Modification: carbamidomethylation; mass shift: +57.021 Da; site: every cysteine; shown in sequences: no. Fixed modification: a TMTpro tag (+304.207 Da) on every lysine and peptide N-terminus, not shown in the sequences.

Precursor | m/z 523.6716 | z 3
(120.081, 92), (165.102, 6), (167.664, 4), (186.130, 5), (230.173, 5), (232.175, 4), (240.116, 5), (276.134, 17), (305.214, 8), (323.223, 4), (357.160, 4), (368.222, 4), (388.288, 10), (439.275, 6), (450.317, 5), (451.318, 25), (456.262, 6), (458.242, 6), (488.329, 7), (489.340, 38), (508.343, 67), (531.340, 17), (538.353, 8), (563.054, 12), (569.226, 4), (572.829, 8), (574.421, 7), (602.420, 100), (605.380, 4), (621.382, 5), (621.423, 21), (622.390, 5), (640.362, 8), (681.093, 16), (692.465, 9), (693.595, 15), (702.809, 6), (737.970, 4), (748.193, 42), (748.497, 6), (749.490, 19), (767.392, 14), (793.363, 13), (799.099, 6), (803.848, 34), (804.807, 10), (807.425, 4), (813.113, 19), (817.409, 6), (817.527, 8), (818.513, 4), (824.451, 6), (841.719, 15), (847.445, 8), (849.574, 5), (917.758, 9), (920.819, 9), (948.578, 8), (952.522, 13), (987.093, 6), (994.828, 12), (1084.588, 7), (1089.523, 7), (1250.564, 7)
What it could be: {"LALFQAIGK": "99%"}
Mods: only the fixed ones
Formula: C62[13C]14H127N13[15N]4O17
Calculated monoisotopic mass: 1567.9947 Da
Share of listed intensity explained: 47%
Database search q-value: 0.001
Source protein: Epiplakin (EPPK1, P58107)
Species: Homo sapiens
Residues whose order the peaks leave open: L1-A2
Matched peaks:
(120.081, 92) = immonium F, (165.102, 6) = unassigned, (167.664, 4) = unassigned, (186.130, 5) = unassigned, (230.173, 5) = unassigned, (232.175, 4) = unassigned, (240.116, 5) = unassigned, (276.134, 17) = int. FQ, (305.214, 8) = cleaved tag, (323.223, 4) = unassigned, (357.160, 4) = unassigned, (368.222, 4) = unassigned, (388.288, 10) = unassigned, (439.275, 6) = unassigned, (450.317, 5) = unassigned, (451.318, 25) = y1, (456.262, 6) = unassigned, (458.242, 6) = unassigned, (488.329, 7) = unassigned, (489.340, 38) = b2, (508.343, 67) = y2, (531.340, 17) = unassigned, (538.353, 8) = unassigned, (563.054, 12) = unassigned, (569.226, 4) = unassigned, (572.829, 8) = unassigned, (574.421, 7) = a3, (602.420, 100) = b3, (605.380, 4) = unassigned, (621.382, 5) = unassigned, (621.423, 21) = y3, (622.390, 5) = unassigned, (640.362, 8) = unassigned, (681.093, 16) = unassigned, (692.465, 9) = y4, (693.595, 15) = unassigned, (702.809, 6) = unassigned, (737.970, 4) = unassigned, (748.193, 42) = unassigned, (748.497, 6) = unassigned, (749.490, 19) = b4, (767.392, 14) = unassigned, (793.363, 13) = unassigned, (799.099, 6) = unassigned, (803.848, 34) = unassigned, (804.807, 10) = unassigned, (807.425, 4) = unassigned, (813.113, 19) = unassigned, (817.409, 6) = unassigned, (817.527, 8) = unassigned, (818.513, 4) = unassigned, (824.451, 6) = unassigned, (841.719, 15) = unassigned, (847.445, 8) = unassigned, (849.574, 5) = unassigned, (917.758, 9) = unassigned, (920.819, 9) = unassigned, (948.578, 8) = b6, (952.522, 13) = unassigned, (987.093, 6) = unassigned, (994.828, 12) = unassigned, (1084.588, 7) = unassigned, (1089.523, 7) = unassigned, (1250.564, 7) = unassigned

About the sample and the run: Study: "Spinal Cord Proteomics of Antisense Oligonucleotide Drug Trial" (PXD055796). The sample was obtained from Homo sapiens. Conditions of this sample: run type: fraction series; material: spinal cord tissue; extract: high-pH reversed-phase peptide fraction; fraction: 56. Enzymatic digestion was performed using trypsin. Mass spectrometer: Orbitrap Astral. Fragmentation method: HCD.